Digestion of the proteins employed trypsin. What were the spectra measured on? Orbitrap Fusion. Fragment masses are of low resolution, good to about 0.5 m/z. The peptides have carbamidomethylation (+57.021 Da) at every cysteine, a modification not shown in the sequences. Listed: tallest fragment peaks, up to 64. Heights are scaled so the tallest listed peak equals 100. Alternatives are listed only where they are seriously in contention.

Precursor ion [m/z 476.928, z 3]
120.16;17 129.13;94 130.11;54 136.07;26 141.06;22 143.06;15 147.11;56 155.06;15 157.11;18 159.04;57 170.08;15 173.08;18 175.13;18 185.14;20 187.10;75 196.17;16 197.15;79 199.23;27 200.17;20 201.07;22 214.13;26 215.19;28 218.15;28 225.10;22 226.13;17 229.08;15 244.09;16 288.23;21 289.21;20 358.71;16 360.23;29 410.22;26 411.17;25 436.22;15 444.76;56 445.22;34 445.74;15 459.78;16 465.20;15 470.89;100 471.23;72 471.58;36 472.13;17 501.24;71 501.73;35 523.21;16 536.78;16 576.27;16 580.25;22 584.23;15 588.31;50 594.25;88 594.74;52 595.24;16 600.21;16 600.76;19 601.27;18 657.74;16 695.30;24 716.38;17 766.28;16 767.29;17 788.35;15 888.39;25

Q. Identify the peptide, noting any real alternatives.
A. QLGELGDKIDAAAK (very high, 99%)

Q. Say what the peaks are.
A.
147.11	y1
218.15	y2
289.21	y3
360.23	y4
588.31	y6
716.38	y7
358.71	y7 2+
888.39	y9
444.76	y9 2+
501.24	y10 2+
594.25	y12 2+
129.13	y1-H2O
225.10	b2-NH3
410.22	b4-H2O
695.30	b7-H2O
214.13	a2
470.89	p-H2O 3+

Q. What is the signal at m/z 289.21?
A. The ion y3 accounts for m/z 289.21: the last 3 residues (AAK), charge 1+.

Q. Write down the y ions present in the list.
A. y1, y2, y3, y4, y6, y7, y9, y10 and y12.